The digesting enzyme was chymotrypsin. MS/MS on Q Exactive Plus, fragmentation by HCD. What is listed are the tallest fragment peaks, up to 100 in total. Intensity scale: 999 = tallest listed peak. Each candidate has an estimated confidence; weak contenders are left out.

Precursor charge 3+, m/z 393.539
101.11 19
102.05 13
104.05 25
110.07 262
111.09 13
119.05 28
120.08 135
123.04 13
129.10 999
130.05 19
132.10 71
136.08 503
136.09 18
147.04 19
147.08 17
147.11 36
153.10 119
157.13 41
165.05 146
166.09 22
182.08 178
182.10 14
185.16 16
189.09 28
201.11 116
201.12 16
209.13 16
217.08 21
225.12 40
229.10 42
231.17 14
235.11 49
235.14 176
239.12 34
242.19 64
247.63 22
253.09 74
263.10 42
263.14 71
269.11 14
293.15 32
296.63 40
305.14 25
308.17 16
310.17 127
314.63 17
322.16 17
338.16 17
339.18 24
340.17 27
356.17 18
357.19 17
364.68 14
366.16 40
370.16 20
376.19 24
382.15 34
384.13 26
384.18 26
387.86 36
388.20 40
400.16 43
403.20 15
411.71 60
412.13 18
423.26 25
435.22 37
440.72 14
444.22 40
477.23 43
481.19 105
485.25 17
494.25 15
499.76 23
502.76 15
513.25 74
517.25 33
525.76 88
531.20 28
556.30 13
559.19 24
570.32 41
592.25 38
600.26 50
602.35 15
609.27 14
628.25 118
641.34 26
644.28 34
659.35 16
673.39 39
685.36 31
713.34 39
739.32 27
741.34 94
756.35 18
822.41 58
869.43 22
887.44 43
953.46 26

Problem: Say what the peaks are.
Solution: 101.11 a1 | 104.05 imm M | 110.07 imm H | 120.08 imm F | 136.08 imm Y | 147.08 y2-NH3^2 | 182.08 y1 | 209.13 b2-NH3 | 239.12 b4-NH3^2 | 247.63 b4^2 | 293.15 y2-NH3 | 296.63 b5-NH3^2 | 305.14 b5^2 | 310.17 y2 | 339.18 b3-H2O | 340.17 b3-NH3 | 357.19 b3 | 366.16 int PMH | 370.16 b6-NH3^2 | 376.19 int DFL | 384.13 int MHD | 387.86 prec-NH3^3 | 388.20 prec-NH3^3+i | 400.16 int HDF | 403.20 y6-NH3^2 | 411.71 y6^2 | 423.26 y3 | 435.22 b7^2 | 477.23 y7^2 | 481.19 int PMHD | 494.25 b4 | 513.25 int HDFL | 517.25 y8-NH3^2 | 525.76 y8^2 | 531.20 int MHDF | 570.32 y4 | 592.25 b5-NH3 | 609.27 b5 | 628.25 int PMHDF | 685.36 y5 | 739.32 b6-NH3 | 741.34 int PMHDFL | 756.35 b6 | 822.41 y6 | 869.43 b7 | 953.46 y7

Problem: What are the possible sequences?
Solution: {"KPMHDFLKY": 0.99}